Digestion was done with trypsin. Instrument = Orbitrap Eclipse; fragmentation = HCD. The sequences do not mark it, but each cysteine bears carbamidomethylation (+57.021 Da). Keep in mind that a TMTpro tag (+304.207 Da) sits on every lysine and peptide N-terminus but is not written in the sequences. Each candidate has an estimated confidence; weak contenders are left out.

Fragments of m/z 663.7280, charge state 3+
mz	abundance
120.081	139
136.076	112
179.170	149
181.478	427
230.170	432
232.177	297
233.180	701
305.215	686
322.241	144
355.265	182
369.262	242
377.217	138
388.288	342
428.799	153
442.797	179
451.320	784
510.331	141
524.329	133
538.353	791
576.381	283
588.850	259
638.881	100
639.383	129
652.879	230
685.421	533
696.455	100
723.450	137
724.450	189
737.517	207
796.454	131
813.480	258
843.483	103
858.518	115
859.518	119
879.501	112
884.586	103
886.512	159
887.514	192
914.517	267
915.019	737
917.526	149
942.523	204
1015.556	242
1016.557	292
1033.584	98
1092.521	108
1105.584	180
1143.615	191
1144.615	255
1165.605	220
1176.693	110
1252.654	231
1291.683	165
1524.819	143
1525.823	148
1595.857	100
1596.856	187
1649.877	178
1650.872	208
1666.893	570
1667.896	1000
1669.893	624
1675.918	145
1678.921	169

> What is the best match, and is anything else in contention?
KFYEQFSK (very strong, 99%)

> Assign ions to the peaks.
- 538.35: y2
- 451.32: y1
- 305.22: intact tag
- 685.42: y3
- 588.85: b4++
- 813.48: y4
- 369.26: b1++
- 1252.65: y7
- 652.88: b5++
- 737.52: b1
- 942.52: y5
- 1105.58: y6
- 442.80: b2++
- 120.08: immonium F
- 524.33: b3++
- 796.45: y4-NH3
- 136.08: immonium Y
- 1176.69: b4
- 884.59: b2